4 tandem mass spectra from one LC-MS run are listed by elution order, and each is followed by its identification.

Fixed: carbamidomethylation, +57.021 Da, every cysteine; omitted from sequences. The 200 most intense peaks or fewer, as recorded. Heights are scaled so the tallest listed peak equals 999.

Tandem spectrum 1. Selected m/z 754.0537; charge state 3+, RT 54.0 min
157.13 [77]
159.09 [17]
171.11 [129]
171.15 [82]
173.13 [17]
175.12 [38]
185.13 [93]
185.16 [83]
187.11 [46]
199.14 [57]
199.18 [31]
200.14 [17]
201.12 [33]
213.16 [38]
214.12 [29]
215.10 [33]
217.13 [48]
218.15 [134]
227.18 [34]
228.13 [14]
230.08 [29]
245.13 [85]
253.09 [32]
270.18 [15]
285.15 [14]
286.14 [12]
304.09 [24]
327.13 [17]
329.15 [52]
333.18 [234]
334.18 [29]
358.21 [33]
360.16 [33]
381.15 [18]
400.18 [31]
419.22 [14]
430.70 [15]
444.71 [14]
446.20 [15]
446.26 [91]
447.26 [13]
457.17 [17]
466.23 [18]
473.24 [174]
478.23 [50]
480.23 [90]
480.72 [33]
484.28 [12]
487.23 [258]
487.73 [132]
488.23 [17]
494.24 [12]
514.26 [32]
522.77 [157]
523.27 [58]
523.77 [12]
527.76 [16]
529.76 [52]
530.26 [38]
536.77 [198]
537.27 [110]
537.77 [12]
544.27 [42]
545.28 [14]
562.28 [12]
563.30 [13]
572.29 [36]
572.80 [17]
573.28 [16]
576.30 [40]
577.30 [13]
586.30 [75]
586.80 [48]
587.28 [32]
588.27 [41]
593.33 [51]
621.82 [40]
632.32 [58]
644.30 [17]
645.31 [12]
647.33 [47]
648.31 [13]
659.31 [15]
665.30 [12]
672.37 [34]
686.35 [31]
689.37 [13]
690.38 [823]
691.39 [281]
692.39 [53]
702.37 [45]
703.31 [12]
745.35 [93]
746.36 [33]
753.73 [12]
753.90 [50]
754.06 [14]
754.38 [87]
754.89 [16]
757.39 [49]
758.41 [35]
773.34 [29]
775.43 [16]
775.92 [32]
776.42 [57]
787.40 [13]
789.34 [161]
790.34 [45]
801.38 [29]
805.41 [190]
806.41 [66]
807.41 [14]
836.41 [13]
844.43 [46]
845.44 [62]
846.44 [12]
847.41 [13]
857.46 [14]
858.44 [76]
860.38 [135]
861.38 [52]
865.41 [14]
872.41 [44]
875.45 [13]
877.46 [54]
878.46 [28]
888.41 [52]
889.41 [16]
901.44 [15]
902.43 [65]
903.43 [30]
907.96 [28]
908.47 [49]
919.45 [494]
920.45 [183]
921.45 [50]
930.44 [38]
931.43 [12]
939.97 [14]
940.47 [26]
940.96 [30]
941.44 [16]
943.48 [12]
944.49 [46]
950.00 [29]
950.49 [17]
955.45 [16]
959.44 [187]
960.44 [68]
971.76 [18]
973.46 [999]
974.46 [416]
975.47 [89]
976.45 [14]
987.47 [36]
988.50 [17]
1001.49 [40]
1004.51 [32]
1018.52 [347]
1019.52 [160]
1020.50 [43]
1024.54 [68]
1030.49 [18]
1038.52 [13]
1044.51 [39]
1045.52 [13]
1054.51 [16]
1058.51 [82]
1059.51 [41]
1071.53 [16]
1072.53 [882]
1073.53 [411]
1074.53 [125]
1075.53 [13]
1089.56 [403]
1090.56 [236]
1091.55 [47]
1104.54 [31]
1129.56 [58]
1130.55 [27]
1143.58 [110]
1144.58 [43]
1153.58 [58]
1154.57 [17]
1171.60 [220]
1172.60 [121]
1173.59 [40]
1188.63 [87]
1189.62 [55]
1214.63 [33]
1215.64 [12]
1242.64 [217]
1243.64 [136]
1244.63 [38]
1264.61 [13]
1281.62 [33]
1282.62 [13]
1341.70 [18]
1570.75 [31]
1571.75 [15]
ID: VATSRDDVDVVAINDPFIDAK (high, 98%)
Peak labels:
1072.53,y20-NH3^2
690.38,y6
919.45,y8
691.39,y6+i
333.18,y3
805.41,y7
959.44,b9
920.45,y8+i
473.24,int(DPFI)
218.15,y2
171.11,b2
745.35,b7
446.26,y4
480.23,b9^2
1058.51,b10
960.44,b9+i
806.41,y7+i
902.43,y8-NH3
692.39,y6+2i
529.76,b10^2
593.33,y5
921.45,y8+2i
908.47,b17^2+i
544.27,int(PFIDA)
1059.51,b10+i
576.30,y5-NH3
530.26,b10^2+i
758.41,y14^2
672.37,y6-H2O
746.36,b7+i
480.72,b9^2+i
360.16,int(DPF)
201.12,y2-NH3
358.21,int(PFI)
1570.75,b15
903.43,y8-NH3+i
334.18,y3+i
907.96,b17^2
1341.70,b13
200.14,y2-H2O
327.13,int(NDP)
941.44,b9-H2O
270.18,int(VVA)
901.44,y8-H2O
1571.75,b15+i
807.41,y7+2i
754.06,p^3
577.30,y5-NH3+i
447.26,y4+i
787.40,y7-H2O

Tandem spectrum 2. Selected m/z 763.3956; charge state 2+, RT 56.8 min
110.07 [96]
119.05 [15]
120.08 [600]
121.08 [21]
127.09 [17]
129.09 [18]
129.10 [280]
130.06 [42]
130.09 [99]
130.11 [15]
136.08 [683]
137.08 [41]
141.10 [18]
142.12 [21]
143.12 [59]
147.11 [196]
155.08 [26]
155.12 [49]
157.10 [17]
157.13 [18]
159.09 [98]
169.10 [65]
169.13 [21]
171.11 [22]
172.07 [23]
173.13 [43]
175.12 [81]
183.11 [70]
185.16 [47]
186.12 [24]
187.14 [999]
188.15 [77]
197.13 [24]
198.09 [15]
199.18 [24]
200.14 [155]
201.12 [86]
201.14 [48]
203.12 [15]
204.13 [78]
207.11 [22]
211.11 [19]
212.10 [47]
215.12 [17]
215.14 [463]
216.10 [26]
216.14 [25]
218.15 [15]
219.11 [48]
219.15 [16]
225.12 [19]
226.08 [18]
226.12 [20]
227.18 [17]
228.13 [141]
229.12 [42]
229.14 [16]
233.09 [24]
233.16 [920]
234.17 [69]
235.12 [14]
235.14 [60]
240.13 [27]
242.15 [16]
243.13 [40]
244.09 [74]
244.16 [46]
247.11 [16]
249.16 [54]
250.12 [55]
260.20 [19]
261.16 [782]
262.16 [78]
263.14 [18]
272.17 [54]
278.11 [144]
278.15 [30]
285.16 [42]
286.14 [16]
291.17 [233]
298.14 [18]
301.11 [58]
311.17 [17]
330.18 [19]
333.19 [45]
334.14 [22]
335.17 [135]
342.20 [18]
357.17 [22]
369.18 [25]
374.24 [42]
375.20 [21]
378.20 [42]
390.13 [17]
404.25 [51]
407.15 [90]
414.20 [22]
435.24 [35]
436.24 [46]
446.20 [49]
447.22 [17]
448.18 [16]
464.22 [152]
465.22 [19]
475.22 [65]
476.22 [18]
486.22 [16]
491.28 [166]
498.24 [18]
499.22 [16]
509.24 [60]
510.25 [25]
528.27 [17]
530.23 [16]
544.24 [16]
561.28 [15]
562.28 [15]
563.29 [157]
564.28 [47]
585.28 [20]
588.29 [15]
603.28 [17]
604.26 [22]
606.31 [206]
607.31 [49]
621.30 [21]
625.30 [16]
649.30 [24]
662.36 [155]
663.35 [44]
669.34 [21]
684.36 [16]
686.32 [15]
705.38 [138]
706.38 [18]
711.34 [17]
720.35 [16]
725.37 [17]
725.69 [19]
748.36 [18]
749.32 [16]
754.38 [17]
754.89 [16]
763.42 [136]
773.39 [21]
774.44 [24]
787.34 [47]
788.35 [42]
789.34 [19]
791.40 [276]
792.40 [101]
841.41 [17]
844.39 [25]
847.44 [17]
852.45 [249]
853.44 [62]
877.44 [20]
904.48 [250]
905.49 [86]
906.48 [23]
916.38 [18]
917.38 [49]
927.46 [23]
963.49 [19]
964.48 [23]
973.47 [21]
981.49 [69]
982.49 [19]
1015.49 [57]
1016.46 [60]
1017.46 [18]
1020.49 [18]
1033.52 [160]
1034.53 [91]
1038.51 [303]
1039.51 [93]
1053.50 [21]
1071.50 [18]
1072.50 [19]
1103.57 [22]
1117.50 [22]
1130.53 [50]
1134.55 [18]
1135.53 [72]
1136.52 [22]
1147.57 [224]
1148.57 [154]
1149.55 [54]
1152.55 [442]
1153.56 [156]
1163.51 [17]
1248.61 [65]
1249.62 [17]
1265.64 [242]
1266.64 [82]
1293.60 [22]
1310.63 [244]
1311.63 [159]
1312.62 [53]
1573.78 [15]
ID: LFINGEFVDSLSGK (high, 99%)
Peak labels:
233.16,a2
261.16,b2
120.08,imm(F)
1152.55,y11
1038.51,y10
129.10,y1-H2O
852.45,y8
1265.64,y12
291.17,y3
606.31,y6
147.11,y1
491.28,y5
1153.56,y11+i
200.14,int(IN-CO)
228.13,int(IN)
705.38,y7
130.09,y1-NH3
1039.51,y10+i
201.12,int(SL)
1266.64,y12+i
204.13,y2
262.16,b2+i
1135.53,y11-NH3
183.11,int(SL-H2O)
981.49,y9
234.17,a2+i
1248.61,y12-NH3
853.44,y8+i
301.11,int(NGE)
404.25,y4
201.14,int(IN-CO)+i
173.13,int(SL-CO)
285.16,int(ING)
374.24,b3
186.12,y2-H2O
172.07,int(NG)
1136.52,y11-NH3+i
414.20,int(INGE)
334.14,int(GEF)
375.20,int(FIN)
121.08,imm(F)+i
982.49,y9+i
706.38,y7+i
1020.49,y10-H2O
1134.55,y11-H2O
1249.62,y12-NH3+i
229.14,int(IN)+i
130.11,y1-H2O+i

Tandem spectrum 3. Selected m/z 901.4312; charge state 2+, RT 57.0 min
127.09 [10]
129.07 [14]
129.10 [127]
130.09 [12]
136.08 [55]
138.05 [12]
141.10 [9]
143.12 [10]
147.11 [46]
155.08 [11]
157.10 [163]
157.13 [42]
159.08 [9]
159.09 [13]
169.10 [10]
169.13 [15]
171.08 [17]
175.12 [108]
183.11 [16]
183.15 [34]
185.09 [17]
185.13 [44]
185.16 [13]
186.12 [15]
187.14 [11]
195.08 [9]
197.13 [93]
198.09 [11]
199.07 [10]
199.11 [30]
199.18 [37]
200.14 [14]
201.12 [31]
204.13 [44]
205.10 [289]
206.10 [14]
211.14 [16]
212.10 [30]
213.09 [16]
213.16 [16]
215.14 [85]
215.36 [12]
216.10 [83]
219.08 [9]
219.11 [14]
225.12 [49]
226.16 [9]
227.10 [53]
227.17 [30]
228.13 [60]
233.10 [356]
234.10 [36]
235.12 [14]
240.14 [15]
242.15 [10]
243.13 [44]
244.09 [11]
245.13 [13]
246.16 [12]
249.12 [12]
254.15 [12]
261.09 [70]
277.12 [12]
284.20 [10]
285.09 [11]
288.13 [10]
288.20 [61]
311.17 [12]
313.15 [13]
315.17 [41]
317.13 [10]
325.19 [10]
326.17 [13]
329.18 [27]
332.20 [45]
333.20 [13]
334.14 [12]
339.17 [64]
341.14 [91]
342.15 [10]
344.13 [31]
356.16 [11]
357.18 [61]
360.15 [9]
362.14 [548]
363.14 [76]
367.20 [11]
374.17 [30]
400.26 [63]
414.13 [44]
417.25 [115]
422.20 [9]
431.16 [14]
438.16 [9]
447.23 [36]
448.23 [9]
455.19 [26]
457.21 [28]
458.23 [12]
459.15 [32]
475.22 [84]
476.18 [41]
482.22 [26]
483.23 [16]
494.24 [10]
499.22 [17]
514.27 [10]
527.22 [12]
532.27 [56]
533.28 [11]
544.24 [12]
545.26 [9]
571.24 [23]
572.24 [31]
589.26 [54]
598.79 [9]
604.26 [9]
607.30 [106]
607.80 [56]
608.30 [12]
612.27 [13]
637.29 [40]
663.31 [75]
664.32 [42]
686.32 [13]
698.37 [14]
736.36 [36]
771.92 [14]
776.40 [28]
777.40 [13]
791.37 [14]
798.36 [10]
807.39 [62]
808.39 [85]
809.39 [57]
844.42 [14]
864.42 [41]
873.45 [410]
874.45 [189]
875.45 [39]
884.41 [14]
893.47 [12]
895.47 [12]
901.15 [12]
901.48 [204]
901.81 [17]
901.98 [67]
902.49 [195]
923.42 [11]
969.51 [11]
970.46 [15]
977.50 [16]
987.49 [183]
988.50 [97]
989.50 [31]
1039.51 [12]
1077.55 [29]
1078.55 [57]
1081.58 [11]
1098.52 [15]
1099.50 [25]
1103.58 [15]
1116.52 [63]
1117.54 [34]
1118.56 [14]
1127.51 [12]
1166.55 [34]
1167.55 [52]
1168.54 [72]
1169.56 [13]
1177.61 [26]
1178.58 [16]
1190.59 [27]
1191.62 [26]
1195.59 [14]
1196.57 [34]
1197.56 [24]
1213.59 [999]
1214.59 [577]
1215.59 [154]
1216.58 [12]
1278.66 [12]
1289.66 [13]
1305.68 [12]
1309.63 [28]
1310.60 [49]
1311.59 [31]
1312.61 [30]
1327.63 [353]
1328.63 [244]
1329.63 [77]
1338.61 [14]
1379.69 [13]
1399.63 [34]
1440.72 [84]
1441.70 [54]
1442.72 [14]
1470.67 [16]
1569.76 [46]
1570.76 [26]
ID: TMEINPENPIMDELR (high, 99%)
Peak labels:
1213.59,y10
1214.59,y10+i
362.14,b3
873.45,y7
233.10,b2
1327.63,y11
205.10,a2
1328.63,y11+i
874.45,y7+i
987.49,y8
1215.59,y10+2i
417.25,y3
175.12,y1
607.30,y10^2
988.50,y8+i
341.14,int(NPE)
215.14,int(EI-CO)
475.22,b4
1440.72,y12
216.10,int(EN-CO)
1329.63,y11+2i
363.14,b3+i
663.31,y5
261.09,int(ME)
339.17,int(EIN-H2O)
288.20,y2
357.18,int(EIN)
228.13,int(IN)
607.80,y10^2+i
532.27,y4
589.26,b5
227.10,int(PE)
1310.60,y11-NH3
225.12,int(EI-H2O)
1569.76,y13
243.13,int(EI)
664.32,y5+i
875.45,y7+2i
234.10,b2+i
447.23,a4
183.15,int(PI-CO)
1196.57,y10-NH3
572.24,b5-NH3
344.13,b3-H2O
989.50,y8+2i
374.17,int(MEI)
212.10,int(NP)
199.11,int(PE-CO)
457.21,b4-H2O
776.40,y6
1309.63,y11-H2O
455.19,int(NPEN)
1570.76,y13+i
1099.50,y9-NH3
211.14,int(PI)
970.46,y8-NH3
1098.52,y9-H2O
200.14,int(IN-CO)
1195.59,y10-H2O
206.10,a2+i
686.32,b6
777.40,y6+i
245.13,int(IM)
608.30,y10^2+2i
334.14,a3
244.09,int(EN)
342.15,int(NPE)+i
325.19,int(INP)
448.23,a4+i
598.79,y10-NH3^2

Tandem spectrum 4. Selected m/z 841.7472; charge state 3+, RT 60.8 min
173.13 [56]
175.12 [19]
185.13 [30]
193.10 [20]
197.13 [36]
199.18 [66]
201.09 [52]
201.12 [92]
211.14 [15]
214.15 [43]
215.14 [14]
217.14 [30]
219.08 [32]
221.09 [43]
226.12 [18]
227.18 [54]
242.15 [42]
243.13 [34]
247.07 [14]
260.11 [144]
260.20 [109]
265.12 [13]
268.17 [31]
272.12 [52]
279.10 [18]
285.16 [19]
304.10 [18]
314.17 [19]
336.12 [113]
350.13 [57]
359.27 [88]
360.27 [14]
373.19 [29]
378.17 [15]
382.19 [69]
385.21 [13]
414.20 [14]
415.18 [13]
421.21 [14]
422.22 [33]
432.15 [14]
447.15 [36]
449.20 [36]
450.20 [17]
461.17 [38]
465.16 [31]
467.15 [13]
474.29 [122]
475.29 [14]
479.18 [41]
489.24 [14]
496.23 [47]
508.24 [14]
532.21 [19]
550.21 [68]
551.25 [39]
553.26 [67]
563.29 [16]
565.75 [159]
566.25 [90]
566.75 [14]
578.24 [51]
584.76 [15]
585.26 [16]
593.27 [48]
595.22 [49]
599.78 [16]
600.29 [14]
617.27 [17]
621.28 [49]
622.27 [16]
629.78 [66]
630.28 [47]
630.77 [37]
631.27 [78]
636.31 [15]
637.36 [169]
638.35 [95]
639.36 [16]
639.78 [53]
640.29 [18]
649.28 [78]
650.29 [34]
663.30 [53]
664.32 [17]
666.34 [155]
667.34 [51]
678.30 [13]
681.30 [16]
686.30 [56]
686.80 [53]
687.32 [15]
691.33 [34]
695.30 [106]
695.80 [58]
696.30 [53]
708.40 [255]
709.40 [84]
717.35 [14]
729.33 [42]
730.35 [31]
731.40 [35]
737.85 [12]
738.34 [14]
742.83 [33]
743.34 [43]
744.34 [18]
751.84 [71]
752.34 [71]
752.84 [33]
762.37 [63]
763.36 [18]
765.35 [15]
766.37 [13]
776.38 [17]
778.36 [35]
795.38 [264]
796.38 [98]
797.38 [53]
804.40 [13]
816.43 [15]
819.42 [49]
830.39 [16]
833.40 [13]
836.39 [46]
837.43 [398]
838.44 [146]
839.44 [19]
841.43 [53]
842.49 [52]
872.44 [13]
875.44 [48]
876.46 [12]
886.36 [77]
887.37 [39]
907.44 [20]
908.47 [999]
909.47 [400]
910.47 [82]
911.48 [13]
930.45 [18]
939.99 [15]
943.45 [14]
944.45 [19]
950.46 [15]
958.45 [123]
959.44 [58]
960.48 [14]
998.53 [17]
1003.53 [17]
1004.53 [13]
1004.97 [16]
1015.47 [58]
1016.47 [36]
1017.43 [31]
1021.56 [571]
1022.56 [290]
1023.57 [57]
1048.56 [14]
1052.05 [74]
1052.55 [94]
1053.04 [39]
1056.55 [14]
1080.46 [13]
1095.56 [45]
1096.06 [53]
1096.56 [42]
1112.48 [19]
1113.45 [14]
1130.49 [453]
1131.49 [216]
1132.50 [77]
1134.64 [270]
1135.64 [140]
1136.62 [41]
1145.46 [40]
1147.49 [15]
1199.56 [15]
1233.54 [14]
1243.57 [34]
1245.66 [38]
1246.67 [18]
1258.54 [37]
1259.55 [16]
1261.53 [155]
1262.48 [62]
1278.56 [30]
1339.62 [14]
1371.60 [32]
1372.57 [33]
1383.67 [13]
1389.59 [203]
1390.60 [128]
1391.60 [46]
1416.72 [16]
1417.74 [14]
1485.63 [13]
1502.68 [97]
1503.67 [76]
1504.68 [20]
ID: MIHNGIEYGDMQLIAEAYDVLK (high, 99%)
Peak labels:
908.47,y8
1021.56,y9
1130.49,b10
909.47,y8+i
837.43,y7
1022.56,y9+i
1134.64,y10
795.38,b7
708.40,y6
1131.49,b10+i
1389.59,b12
637.36,y5
565.75,b10^2
1261.53,b11
666.34,b6
838.44,y7+i
260.11,int(MQ)
1135.64,y10+i
1390.60,b12+i
958.45,b8
474.29,y4
336.12,int(YGD)
260.20,y2
695.30,b12^2
796.38,b7+i
1502.68,b13
566.25,b10^2+i
359.27,y3
709.40,y6+i
910.47,y8+2i
631.27,b11^2
1132.50,b10+2i
751.84,b13^2
752.34,b13^2+i
382.19,b3
553.26,b5
199.18,int(LI-CO)
695.80,b12^2+i
1015.47,b9
350.13,int(EYG)
1023.57,y9+2i
686.30,b12-H2O^2
227.18,int(LI)
686.80,b12-H2O^2+i
797.38,b7+2i
696.30,b12^2+2i
201.09,int(AE)
272.12,int(AEA)
667.34,b6+i
496.23,b4
1391.60,b12+2i
221.09,int(YG)
214.15,int(QL-CO)
743.34,b13-H2O^2+i
242.15,int(QL)
479.18,int(EAYD)
1245.66,y11-NH3
1016.47,b9+i
778.36,b7-NH3
243.13,int(IE)
752.84,b13^2+2i
422.22,int(IHNG)
1372.57,b12-NH3
742.83,b13-H2O^2
219.08,int(DM-CO)
465.16,int(EYGD)
217.14,a2
185.13,int(IA)
193.10,int(YG-CO)
839.44,y7+2i
1112.48,b10-H2O
314.17,int(IAE)
285.16,int(NGI)
279.10,int(YD)
930.45,a8
304.10,int(GDM)
1246.67,y11-NH3+i
378.17,int(YDV)
1233.54,a11
215.14,int(IE-CO)
508.24,b9^2
432.15,int(GDMQ)
360.27,y3+i
414.20,int(NGIE)
247.07,int(DM)
566.75,b10^2+2i
385.21,int(IAEA)
911.48,y8+3i

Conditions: Enzyme used for proteolysis: trypsin. Mass spectrometer: Q Exactive HF.